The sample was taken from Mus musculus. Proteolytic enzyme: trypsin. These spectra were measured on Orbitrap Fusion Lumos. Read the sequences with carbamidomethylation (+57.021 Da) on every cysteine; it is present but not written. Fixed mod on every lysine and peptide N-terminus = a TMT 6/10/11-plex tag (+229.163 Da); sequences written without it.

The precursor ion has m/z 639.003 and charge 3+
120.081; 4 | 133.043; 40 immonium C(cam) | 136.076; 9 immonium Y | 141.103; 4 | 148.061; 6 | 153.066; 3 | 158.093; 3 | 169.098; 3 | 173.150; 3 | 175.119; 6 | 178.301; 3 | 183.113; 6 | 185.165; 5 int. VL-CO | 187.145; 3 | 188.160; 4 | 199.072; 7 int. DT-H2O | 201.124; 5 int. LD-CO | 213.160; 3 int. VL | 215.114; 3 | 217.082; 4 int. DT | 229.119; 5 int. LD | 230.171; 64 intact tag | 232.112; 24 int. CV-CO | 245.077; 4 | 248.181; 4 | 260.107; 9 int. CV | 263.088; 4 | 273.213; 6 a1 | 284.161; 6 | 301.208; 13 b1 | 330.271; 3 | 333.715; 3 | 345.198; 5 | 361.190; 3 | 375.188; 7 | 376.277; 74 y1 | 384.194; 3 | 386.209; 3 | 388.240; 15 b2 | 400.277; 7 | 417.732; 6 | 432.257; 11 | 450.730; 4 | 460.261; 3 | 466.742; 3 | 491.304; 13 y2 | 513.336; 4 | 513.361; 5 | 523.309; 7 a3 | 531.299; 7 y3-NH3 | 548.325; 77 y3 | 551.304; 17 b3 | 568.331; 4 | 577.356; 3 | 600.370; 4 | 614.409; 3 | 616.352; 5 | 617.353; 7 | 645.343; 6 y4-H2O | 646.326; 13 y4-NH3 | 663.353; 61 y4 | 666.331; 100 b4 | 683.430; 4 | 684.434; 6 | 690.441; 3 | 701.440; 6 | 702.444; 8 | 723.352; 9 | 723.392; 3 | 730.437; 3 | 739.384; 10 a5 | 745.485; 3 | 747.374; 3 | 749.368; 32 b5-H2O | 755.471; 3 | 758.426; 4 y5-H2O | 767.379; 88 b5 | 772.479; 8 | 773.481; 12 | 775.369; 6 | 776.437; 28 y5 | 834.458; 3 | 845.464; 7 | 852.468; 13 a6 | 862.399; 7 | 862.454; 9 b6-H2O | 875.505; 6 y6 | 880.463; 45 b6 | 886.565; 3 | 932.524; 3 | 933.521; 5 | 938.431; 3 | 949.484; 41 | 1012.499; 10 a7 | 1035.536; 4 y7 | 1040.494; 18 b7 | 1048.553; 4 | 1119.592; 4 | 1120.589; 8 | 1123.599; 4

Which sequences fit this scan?
ASYDTLCVLDGDK
Reliability: 99%

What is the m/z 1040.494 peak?
m/z 1040.494 represents b7, namely the first 7 residues (ASYDTLC), charge 1+.